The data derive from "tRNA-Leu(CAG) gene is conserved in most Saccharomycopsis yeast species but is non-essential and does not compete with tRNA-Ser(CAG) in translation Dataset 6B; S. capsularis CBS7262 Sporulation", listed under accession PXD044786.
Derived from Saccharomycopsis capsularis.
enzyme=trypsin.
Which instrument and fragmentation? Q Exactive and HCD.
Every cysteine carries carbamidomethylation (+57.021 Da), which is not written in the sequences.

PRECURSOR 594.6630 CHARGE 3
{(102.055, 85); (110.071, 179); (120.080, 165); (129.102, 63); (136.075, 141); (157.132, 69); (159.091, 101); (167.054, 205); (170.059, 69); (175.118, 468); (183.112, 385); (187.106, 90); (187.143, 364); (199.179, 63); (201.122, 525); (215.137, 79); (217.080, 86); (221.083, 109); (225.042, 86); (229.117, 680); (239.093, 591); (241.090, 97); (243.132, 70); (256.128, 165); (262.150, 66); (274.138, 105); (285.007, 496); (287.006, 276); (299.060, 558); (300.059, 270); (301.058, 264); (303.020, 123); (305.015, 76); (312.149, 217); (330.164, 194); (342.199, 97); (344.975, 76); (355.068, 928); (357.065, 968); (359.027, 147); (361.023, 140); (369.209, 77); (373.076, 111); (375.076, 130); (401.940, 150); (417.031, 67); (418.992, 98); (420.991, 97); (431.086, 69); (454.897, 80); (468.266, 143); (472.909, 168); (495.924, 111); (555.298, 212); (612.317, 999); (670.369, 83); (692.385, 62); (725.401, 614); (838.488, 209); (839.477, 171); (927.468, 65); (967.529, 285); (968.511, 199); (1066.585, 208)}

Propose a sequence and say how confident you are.
1. LDTLSSVVEILGSGVHR: 99%

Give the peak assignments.
612.317: y6, 229.117: b2, 725.401: y7, 201.122: a2, 175.118: y1, 967.529: y9, 312.149: b3-H2O, 555.298: y5, 838.488: y8, 1066.585: y10, 330.164: b3, 110.071: immonium H, 256.128: int(SSV-H2O), 468.266: y4, 274.138: int(SSV), 342.199: int(VEI), 102.055: immonium E, 670.369: y13 2+

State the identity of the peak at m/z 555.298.
At m/z 555.298: y5, corresponding to the last 5 residues (SGVHR), charge 1+.

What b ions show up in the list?
b2 and b3.

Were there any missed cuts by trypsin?
Count: 0.